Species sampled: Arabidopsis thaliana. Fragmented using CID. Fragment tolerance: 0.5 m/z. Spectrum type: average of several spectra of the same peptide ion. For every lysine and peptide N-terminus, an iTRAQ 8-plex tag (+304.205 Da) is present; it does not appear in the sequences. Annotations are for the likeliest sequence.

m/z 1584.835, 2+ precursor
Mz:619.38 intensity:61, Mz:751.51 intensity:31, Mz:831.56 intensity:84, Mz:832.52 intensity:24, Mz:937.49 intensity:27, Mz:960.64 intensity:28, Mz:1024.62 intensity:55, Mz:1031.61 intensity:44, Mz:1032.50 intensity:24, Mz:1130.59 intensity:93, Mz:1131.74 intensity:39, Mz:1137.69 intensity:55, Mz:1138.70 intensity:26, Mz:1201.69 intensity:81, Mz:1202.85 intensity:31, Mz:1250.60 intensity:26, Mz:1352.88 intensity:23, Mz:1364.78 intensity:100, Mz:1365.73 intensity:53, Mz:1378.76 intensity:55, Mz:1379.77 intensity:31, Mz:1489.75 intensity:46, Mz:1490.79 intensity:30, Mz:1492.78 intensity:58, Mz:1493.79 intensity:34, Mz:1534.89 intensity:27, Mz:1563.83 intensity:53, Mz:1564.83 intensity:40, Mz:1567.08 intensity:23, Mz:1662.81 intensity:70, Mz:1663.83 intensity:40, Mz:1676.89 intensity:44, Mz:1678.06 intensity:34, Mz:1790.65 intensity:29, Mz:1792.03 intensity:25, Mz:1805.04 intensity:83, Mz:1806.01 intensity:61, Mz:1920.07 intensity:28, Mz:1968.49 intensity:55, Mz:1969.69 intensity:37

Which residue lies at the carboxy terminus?
Lysine, symbol K.

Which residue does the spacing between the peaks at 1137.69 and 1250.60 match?
It works out to 112.91, which fits leucine or isoleucine (L/I) (residue mass 113.08).

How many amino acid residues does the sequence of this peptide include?
Residue count: 26.

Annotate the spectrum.
y4 (751.51), y6 +GE (937.49), y7 +S (1024.62), y8 +L (1137.69), y9 +I (1250.60), y11 +GA (1378.76), y14 +AVQ (1676.89), y16 +GA (1805.04), b3 +SIN (619.38), b5 +PD (831.56), b6 +E (960.64), b7 +A (1031.61), b8 +V (1130.59), b9 +A (1201.69), b10 +Y (1364.78), b12 +GA (1492.78), b13 +A (1563.83), b14 +V (1662.81), b5 iso1 (832.52), b7 iso1 (1032.50), b8 iso1 (1131.74), y8 iso1 (1138.70), b9 iso1 (1202.85), b10 iso1 (1365.73), y11 iso1 (1379.77), b12 iso1 (1493.79), b13 iso1 (1564.83), b14 iso1 (1663.83), y14 iso1 (1678.06), y16 iso1 (1806.01)

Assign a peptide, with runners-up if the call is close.
SINPDEAVAYGAAVQGAILSGEGNEK
Chance of being right: 99%
Lower-ranked matches: none found

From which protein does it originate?
Heat shock 70 kDa protein 1 (HSP70-1, P22953), residues 368 to 393.